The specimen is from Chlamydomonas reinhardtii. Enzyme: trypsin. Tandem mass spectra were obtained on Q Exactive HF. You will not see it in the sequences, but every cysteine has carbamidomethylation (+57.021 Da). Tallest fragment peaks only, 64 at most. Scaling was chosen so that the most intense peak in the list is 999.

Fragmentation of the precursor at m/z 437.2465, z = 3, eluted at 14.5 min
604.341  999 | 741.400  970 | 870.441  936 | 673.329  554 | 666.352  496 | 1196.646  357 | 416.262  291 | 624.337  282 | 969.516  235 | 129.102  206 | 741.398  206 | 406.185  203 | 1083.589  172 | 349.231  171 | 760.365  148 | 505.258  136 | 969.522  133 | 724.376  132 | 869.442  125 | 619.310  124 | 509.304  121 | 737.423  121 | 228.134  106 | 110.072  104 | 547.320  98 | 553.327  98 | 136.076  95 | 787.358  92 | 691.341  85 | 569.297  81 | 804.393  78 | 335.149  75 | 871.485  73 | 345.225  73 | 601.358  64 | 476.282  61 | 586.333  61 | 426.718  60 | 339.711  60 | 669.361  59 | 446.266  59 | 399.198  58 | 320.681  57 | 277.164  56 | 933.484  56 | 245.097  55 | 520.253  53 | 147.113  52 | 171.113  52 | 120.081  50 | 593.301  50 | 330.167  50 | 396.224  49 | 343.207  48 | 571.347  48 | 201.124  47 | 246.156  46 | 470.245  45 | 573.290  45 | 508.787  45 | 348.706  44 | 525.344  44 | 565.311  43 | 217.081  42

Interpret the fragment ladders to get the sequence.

For the precursor at m/z 437.2465 in charge state 3+, the neutral mass is 1308.718 Da.

y ions read from the C-terminal end; the starting point is water plus a proton (19.018):
y? 476.282: +457.264 = an unresolved gap
y? 547.320: +71.038 = A
y? 604.341: +57.021 = G
y? 741.400: +137.059 = H
y? 870.441: +129.041 = E
y? 969.516: +99.075 = V
y? 1196.646: +227.130 = possibly A + R, or L/I + N, or Q + V (order not shown)
Intact peptide (MH+) less the final y ion: 113.08 = L/I

Starting from a proton (1.007), the b series reads from the N-terminus:
b2 171.113: +170.106 = possibly A + V, or G + L/I (order not shown)
b3 228.134: +57.021 = G

Given the precursor mass, the b ion at 171.113 and the y ion at 1196.646 break bonds that are 57.03 apart: G
Given the precursor mass, the b ion at 228.134 and the y ion at 969.516 break bonds that are 113.08 apart: L/I

The steps fix LGGLVEHGA[457.264 Da], where a mass stands for residues that they leave open. Leu and Ile weigh the same, so both are written L.

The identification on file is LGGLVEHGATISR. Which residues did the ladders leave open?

457.264: TISR, 457.265 by calculation
The whole peptide comes to 1308.715 Da, against 1308.718 measured.

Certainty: 0.99
Peak labels:
m/z 604.34: y6
m/z 741.40: y7
m/z 870.44: y8
m/z 1196.65: y12
m/z 969.52: y9
m/z 724.38: y7-NH3
m/z 228.13: b3
m/z 110.07: Imm-H
m/z 547.32: y5
m/z 476.28: y4
m/z 586.33: y6-H2O
m/z 426.72: y8-H2O++
m/z 171.11: b2
m/z 201.12: internal-IS